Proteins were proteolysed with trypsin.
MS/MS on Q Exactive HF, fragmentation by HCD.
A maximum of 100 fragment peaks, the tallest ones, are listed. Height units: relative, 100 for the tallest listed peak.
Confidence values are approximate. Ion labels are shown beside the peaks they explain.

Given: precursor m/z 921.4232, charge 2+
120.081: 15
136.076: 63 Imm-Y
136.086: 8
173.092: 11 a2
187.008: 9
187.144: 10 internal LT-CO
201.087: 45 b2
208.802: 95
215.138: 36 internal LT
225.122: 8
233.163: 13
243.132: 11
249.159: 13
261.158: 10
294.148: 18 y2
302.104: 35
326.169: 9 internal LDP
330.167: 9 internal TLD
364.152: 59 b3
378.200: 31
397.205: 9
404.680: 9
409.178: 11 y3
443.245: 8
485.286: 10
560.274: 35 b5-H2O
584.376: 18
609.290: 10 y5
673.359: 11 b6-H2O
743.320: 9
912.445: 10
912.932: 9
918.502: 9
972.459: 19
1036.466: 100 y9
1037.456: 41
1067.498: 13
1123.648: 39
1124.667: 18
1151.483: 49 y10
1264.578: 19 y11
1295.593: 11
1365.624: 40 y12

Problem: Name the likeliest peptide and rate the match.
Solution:
#1 EAYLTLDPDNTSLDM[Oxidation]K (0.99)

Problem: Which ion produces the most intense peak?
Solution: Peak at m/z 1036.466, assigned y9: the last 9 residues (PDNTSLDMK), charge 1+.

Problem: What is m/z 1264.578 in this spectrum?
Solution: The signal at m/z 1264.578 is annotated y11: the last 11 residues (LDPDNTSLDMK), charge 1+.

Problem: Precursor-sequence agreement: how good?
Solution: The m/z calculates to 921.4273, so the error is -4.5 ppm.

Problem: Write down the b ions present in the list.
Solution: b2 and b3.